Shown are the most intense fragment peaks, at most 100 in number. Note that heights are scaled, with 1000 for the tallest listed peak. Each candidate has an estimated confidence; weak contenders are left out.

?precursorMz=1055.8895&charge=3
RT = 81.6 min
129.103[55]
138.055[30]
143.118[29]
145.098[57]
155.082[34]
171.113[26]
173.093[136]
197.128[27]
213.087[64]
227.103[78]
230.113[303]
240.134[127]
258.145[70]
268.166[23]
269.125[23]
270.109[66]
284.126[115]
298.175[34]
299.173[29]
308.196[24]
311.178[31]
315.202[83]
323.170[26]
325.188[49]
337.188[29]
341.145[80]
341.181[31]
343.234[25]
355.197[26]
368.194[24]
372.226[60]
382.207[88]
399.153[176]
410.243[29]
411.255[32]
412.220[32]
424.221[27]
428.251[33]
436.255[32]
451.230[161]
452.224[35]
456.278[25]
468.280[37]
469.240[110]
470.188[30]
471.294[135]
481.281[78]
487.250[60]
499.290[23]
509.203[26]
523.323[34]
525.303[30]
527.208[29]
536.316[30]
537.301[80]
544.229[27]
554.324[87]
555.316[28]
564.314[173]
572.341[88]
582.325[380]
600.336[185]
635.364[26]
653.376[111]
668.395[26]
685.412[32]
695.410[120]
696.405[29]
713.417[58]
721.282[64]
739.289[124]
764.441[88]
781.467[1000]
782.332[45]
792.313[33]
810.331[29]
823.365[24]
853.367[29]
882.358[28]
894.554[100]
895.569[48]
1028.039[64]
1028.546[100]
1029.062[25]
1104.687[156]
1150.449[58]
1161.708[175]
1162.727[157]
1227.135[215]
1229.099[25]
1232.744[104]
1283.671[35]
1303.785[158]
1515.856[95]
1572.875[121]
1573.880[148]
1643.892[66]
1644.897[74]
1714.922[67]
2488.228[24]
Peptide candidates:
1) TAGLGSLIPEGDAGPDAAGPDAAGPLLPGRPQVK (90%)
Modifications: none; Calculated monoisotopic mass: 3164.6466 Da; Bond coverage: 16 of 33; Organism: Homo sapiens
Assigned peaks: 781.467 y7, 582.325 b7-H2O, 230.113 b3, 1227.135 y26 2+, 600.336 b7, 399.153 int. PEGD, 1161.708 y11, 1303.785 y13, 1104.687 y10, 1573.880 y16 isotope, 173.093 b2, 471.294 y4, 240.134 int. LGS-H2O, 1572.875 y16, 695.410 b8-H2O, 284.126 int. PEG, 469.240 b6-H2O, 1232.744 y12, 894.554 y8, 1028.546 y22 2+ isotope, 1515.856 y15, 572.341 a7, 382.207 b5-H2O, 764.441 y7-NH3, 341.145 int. DAGP, 227.103 int. PE, 1644.897 y17 isotope, 258.145 int. LGS, 270.109 int. GPD, 1643.892 y17, 213.087 int. PD, 1028.039 y22 2+, 487.250 b6, 713.417 b8, 145.098 a2, 129.103 y1-H2O, 325.188 b4-H2O, 1283.671 y27 2+, 155.082 b2-H2O, 470.188 int. PEGDA, 143.118 int. GL-CO, 299.173 int. AGLG, 527.208 int. PEGDAG, 635.364 int. PGRPQV, 171.113 int. GL, 268.166 int. GPL

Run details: The material is from Homo sapiens. The study characterises protein phosphorylation changes in human primary macrophages infected with influenza A virus (H3N2 Udorn) for 6 hours, compared with uninfected cells. Digested lysates were fractionated by strong cation exchange, and the fractions were phosphopeptide-enriched and analysed by LC-MS/MS. Recorded for this sample: material: primary macrophages; treatment: influenza A virus infection (H3N2 Udorn); time: 6 h; extract: phosphopeptide enrichment (iron affinity); method: Q Exactive positive DDA top10 HCD, 110 min gradient. How were the ions fragmented? By HCD.